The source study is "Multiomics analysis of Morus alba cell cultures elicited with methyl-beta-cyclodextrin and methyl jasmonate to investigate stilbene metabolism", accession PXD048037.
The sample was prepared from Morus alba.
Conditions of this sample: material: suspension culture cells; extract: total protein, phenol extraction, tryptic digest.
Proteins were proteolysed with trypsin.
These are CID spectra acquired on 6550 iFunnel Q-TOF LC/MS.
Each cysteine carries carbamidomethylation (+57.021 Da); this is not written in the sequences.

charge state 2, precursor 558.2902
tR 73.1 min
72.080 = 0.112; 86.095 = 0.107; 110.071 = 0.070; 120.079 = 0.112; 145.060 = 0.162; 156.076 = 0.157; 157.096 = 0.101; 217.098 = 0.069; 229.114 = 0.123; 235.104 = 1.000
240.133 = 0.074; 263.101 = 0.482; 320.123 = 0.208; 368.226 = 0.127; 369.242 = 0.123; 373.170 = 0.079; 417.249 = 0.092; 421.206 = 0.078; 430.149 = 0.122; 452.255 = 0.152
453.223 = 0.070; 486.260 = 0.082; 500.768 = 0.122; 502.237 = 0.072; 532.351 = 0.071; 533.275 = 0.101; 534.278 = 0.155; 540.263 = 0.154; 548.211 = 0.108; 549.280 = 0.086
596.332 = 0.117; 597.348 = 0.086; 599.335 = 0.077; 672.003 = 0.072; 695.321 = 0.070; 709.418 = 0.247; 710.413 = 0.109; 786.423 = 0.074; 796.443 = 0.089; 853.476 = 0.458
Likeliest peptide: DFGSIDILVH
Certainty: very high, 99%
Could also be: none found
Chemical formula: C51H78N12O16
Monoisotopic mass: 1114.5659 Da
Error: -0.0 ppm
Intensity explained: 66%
Precursor neutral mass: 1114.566 Da
Peptide ends: one end was not made by the enzyme
Stretches of unproven order: D6-I7, L8-V9
Peak labels: 235.104 -> a2+ | 263.101 -> b2+ | 853.476 -> y8+ | 709.418 -> y6+ | 320.123 -> b3+ | 145.060 -> internal-GS | 156.076 -> y1+ | 368.226 -> y3+ | 229.114 -> internal-ID | 500.768 -> y9++ | 596.332 -> y5+ | 72.080 -> imm V | 120.079 -> imm F | 86.095 -> imm L/I | 796.443 -> y7+ | 549.280 -> precursor-H2O++ | 373.170 -> internal-GSID | 502.237 -> b5-H2O+ | 110.071 -> imm H